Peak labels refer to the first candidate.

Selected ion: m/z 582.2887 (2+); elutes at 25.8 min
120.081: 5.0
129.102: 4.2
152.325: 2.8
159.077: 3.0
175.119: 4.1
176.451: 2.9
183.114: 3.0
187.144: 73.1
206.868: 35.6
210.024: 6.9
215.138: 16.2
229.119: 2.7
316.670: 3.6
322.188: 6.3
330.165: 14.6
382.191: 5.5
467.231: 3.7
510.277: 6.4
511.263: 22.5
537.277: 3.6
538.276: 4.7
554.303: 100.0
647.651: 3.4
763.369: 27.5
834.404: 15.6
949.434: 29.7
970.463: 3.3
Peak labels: 175.12 [y1], 322.19 [y2], 763.37 [y6], 382.19 [y6²⁺], 834.40 [y7], 949.43 [y8], 215.14 [b2], 330.17 [b3], 187.14 [a2], 229.12 [internal LD], 120.08 [imm. F]
Assignment: TLDAPTNEFR
Confidence: near certain
Runners-up: -
Mods: none
Elemental formula: C50H78N14O18
Theoretical neutral mass: 1162.5619 Da
Explained intensity: 49%
Organism: Pyrococcus furiosus
Residues the ladder does not order: T1-L2, P5-E8

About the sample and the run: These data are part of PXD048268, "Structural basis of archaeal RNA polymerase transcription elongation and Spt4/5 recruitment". Organism: Pyrococcus furiosus. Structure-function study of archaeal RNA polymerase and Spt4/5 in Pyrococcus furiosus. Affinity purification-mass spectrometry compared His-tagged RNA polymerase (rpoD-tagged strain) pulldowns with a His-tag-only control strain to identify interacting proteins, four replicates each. Recorded for this sample: material: His-tag affinity eluate from cell lysate; genotype: His-tagged rpoD (RNA polymerase subunit D); treatment: pulldown bait: His-tagged RNA polymerase; time: 12 hours growth; medium: half-strength SME with yeast extract, peptone, pyruvate; setting: 95 °C, anaerobic. Peptides were generated by digestion with trypsin. The peptides were measured on Q Exactive HF.